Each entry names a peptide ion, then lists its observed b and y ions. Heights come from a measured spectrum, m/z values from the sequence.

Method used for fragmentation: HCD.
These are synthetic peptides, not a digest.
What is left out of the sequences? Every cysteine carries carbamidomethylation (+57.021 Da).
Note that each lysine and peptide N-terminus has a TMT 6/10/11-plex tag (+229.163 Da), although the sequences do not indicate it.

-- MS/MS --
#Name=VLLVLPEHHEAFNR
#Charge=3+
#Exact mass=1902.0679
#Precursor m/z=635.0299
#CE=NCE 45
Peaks
555.407[1.00] <b3>,442.323[0.84] <b2>,654.475[0.50] <b4>,
329.239[0.47] <b1>,636.310[0.25] <y5>,175.119[0.22] <y1>,
507.267[0.22] <y4>,773.369[0.21] <y6>,767.559[0.14] <b5>,
1136.523[0.07] <y9>,910.428[0.06] <y7>,387.188[0.05] <y6++>,
289.162[0.04] <y2>,436.230[0.03] <y3>,455.718[0.03] <y7++>,
993.655[0.02] <b7>,1039.470[0.02] <y8>

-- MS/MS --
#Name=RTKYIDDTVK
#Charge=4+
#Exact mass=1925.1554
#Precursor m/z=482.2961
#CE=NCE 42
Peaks
376.276[1.00] <y1>,450.931[0.41] <b7+++>,412.589[0.31] <b6+++>,
475.344[0.29] <y2>,675.893[0.27] <b7++>,576.392[0.19] <y3>,
691.419[0.12] <y4>,618.379[0.10] <b6++>,806.446[0.06] <y5>,
336.552[0.05] <b4+++>,484.613[0.05] <b8+++>,504.324[0.05] <b4++>,
386.271[0.04] <b1>,374.246[0.03] <b5+++>,422.792[0.03] <b3++>,
560.866[0.03] <b5++>,726.417[0.03] <b8++>,193.639[0.02] <b1++>,
282.197[0.02] <b3+++>

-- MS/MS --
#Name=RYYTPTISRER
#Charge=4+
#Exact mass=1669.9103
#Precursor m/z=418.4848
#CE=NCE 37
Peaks
429.743[1.00] <y7++>,407.226[0.88] <b4++>,175.119[0.52] <y1>,
506.277[0.52] <b6++>,193.639[0.29] <b1++>,381.217[0.25] <y6++>,
356.703[0.22] <b3++>,304.162[0.19] <y2>,480.267[0.19] <y8++>,
547.295[0.11] <y4>,330.693[0.10] <y5++>,561.799[0.10] <y9++>,
761.426[0.10] <y6>,275.171[0.09] <b2++>,684.385[0.09] <b9++>,
660.379[0.08] <y5>,813.446[0.07] <b4>,858.479[0.07] <y7>,
455.753[0.06] <b5++>,499.607[0.06] <b10+++>,274.151[0.05] <y4++>,
286.831[0.05] <y7+++>,562.819[0.05] <b7++>,606.335[0.05] <b8++>,
712.398[0.05] <b3>,386.271[0.04] <b1>,456.593[0.04] <b9+++>,
549.335[0.04] <b2>,1011.546[0.04] <b6>,460.263[0.03] <y3>,
230.635[0.01] <y3++>

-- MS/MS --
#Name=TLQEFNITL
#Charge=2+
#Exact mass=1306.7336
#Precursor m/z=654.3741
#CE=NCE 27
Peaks
962.514[1.00] <b6>,233.150[0.76] <y2>,701.403[0.58] <b4>,
1075.599[0.54] <b7>,848.472[0.31] <b5>,572.361[0.19] <b3>,
444.302[0.06] <b2>,132.102[0.04] <y1>,346.234[0.04] <y3>,
1176.646[0.01] <b8>

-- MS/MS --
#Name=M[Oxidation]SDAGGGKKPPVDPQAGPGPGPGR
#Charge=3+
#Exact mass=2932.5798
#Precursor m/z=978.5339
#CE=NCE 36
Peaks
990.512[1.00] <y11>,1398.712[0.10] <y15>,768.445[0.06] <b9++>,
699.860[0.05] <y15++>,1178.168[0.05] <y21++>,579.265[0.03] <b3>,
637.342[0.03] <y7>,694.363[0.03] <y8>,1105.538[0.03] <y12>,
1301.660[0.03] <y14>,483.267[0.02] <y5>,765.400[0.02] <y9>,
1279.198[0.02] <y23++>,175.119[0.01] <y1>,329.193[0.01] <y3>,
377.206[0.01] <b1>,915.032[0.01] <b12++>,1142.650[0.01] <y20++>,
1235.682[0.01] <y22++>

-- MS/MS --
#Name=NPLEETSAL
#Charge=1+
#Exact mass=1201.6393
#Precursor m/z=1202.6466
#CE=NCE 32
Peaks
344.213[1.00] <b1>,683.393[0.54] <b4>,812.435[0.50] <b5>,
554.350[0.34] <b3>,913.483[0.30] <b6>,1000.515[0.23] <b7>,
441.266[0.18] <b2>,859.441[0.16] <y8>,1071.552[0.16] <b8>

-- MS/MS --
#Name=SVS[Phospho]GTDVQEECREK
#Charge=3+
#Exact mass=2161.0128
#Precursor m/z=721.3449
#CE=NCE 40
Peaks
653.835[1.00] <y8++>,376.276[0.81] <y1>,317.202[0.77] <b1>,
411.229[0.63] <y4++>,505.318[0.52] <y2>,416.271[0.31] <b2>,
475.750[0.23] <y5++>,790.383[0.23] <y11++>,711.348[0.14] <y9++>,
604.301[0.12] <y7++>,1079.535[0.11] <y6>,540.271[0.09] <y6++>,
1306.662[0.09] <y8>,331.213[0.08] <y3++>

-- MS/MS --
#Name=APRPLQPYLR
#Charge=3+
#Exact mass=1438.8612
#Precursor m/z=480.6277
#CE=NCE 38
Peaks
446.782[1.00] <b6++>,175.119[0.95] <y1>,548.319[0.94] <y4>,
576.840[0.70] <b8++>,301.207[0.60] <b1>,886.515[0.51] <y7>,
277.684[0.43] <b3++>,495.308[0.33] <b7++>,570.338[0.32] <y9++>,
633.382[0.30] <b9++>,676.378[0.30] <y5>,382.753[0.18] <b5++>,
274.663[0.14] <y4++>,451.266[0.14] <y3>,789.462[0.13] <y6>,
288.203[0.12] <y2>,892.557[0.07] <b6>

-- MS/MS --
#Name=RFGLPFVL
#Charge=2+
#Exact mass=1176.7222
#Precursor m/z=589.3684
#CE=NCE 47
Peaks
400.753[1.00] <b5++>,703.445[0.40] <b4>,590.361[0.29] <b3>,
352.226[0.25] <b4++>,474.287[0.21] <b6++>,386.271[0.19] <b1>,
231.170[0.12] <y2>,132.102[0.11] <y1>,947.566[0.11] <b6>,
378.239[0.07] <y3>,533.340[0.07] <b2>,800.498[0.05] <b5>,
475.292[0.03] <y4>

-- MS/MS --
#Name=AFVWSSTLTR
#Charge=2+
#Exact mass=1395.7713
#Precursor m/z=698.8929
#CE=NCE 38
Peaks
301.207[1.00] <b1>,175.119[0.96] <y1>,448.276[0.92] <b2>,
547.344[0.88] <b3>,850.442[0.41] <y7>,733.423[0.32] <b4>,
1096.579[0.30] <y9>,664.362[0.23] <y6>,949.510[0.23] <y8>,
820.456[0.20] <b5>,907.488[0.16] <b6>,1008.535[0.15] <b7>,
276.167[0.12] <y2>,577.330[0.10] <y5>,1222.667[0.10] <b9>,
389.251[0.07] <y3>,490.298[0.06] <y4>,1121.619[0.03] <b8>

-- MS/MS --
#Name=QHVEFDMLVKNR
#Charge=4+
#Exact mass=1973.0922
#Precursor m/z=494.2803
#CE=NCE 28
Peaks
495.288[1.00] <b2>,690.879[0.84] <y9++>,626.358[0.64] <y8++>,
248.147[0.33] <b2++>,552.823[0.26] <y7++>,362.203[0.25] <b4++>,
358.229[0.23] <b1>,297.682[0.17] <b3++>,493.251[0.15] <b6++>,
740.413[0.13] <y10++>,429.790[0.08] <y5++>,175.119[0.05] <y1>,
373.248[0.05] <y4++>,120.081[0.04] <immonium F>,594.356[0.04] <b3>,
723.399[0.04] <b4>,435.737[0.03] <b5++>,323.714[0.02] <y3++>,
539.631[0.02] <y11+++>,558.771[0.02] <b7++>,646.420[0.02] <y3>,
745.488[0.02] <y4>,289.162[0.01] <y2>,858.572[0.01] <y5>,
985.494[0.01] <b6>